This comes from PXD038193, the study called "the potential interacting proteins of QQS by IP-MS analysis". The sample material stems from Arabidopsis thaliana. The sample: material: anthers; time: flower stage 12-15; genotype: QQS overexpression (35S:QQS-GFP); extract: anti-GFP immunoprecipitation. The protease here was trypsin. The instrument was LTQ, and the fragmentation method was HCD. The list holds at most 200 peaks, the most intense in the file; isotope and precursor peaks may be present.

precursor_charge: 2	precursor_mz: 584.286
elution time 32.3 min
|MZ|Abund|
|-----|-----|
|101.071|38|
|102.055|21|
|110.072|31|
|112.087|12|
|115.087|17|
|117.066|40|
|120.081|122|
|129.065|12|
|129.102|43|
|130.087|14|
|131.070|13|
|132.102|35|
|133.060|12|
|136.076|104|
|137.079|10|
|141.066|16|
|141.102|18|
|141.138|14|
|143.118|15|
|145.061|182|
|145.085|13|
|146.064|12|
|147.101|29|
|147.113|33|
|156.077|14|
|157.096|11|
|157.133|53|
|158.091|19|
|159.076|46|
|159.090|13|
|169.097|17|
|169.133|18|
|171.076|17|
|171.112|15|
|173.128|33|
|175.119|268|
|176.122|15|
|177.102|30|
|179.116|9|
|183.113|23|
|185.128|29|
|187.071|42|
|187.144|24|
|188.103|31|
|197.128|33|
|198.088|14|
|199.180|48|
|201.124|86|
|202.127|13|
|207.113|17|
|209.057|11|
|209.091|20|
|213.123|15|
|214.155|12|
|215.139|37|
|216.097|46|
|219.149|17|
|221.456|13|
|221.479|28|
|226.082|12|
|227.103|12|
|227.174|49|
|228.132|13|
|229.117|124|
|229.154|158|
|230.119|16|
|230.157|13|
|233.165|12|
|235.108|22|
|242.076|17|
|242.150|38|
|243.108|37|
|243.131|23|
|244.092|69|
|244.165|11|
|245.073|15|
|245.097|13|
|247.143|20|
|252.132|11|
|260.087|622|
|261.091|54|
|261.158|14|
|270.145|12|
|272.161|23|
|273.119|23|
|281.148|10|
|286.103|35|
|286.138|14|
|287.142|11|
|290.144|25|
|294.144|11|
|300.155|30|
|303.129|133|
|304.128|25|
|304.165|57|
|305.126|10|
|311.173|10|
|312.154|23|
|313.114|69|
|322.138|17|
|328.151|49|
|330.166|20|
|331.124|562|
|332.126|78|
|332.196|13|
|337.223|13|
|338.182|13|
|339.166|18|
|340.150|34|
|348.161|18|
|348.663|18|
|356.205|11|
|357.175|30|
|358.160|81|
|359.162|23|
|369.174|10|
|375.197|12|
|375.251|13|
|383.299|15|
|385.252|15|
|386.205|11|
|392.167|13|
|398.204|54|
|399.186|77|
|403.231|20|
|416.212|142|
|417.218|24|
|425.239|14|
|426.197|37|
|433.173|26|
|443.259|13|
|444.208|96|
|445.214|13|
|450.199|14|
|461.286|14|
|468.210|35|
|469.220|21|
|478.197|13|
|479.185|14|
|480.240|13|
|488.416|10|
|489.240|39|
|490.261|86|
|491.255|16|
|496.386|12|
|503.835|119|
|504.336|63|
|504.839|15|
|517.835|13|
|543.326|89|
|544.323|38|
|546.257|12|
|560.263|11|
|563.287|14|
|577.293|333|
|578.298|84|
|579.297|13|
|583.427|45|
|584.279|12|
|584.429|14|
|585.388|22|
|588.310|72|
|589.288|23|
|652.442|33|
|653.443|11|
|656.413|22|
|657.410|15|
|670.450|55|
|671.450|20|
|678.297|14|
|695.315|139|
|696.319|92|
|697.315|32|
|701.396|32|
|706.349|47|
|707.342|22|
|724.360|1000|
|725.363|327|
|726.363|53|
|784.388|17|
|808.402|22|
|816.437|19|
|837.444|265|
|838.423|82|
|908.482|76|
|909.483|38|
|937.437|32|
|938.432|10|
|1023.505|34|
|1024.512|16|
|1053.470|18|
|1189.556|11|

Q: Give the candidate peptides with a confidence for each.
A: SGDAIFSSIDR
Match confidence: almost certain, 99%

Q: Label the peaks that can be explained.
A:
724.36	y6
260.09	b3
331.12	b4
577.29	y5
725.36	y6 M+1
175.12	y1
837.44	y7
145.06	b2
416.21	a5
303.13	a4
229.12	int ID
120.08	F immonium
444.21	b5
201.12	int SI
490.26	y4
578.30	y5 M+1
332.13	b4 M+1
908.48	y8
244.09	int GDA
313.11	b4-H2O
261.09	b3 M+1
157.13	int AI-CO
726.36	y6 M+2
706.35	y6-H2O
159.08	int DA-CO
187.07	int DA
117.07	a2
909.48	y8 M+1
426.20	b5-H2O
1023.51	y9
173.13	int SI-CO
357.18	int GDAI
300.16	int DAI
185.13	int AI
304.13	int FSS-H2O
290.14	y2
417.22	a5 M+1
273.12	y2-NH3
183.11	int SI-H2O
235.11	int FS
403.23	y3
158.09	y1-NH3
242.08	b3-H2O
207.11	int FS-CO
322.14	int FSS
230.12	int ID M+1
1024.51	y9 M+1
176.12	y1 M+1
261.16	int IF
445.21	b5 M+1
245.10	int GDA M+1
332.20	int AIF
202.13	int SI M+1
579.30	y5 M+2
112.09	R-NH3 immonium
146.06	b2 M+1
233.17	int IF-CO
560.26	y5-NH3
386.21	y3-NH3

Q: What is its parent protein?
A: Trafficking protein particle complex subunit (TRAPPC3, F4K1U5), residues 8 to 18 (not unique: other genes encoding it, 1).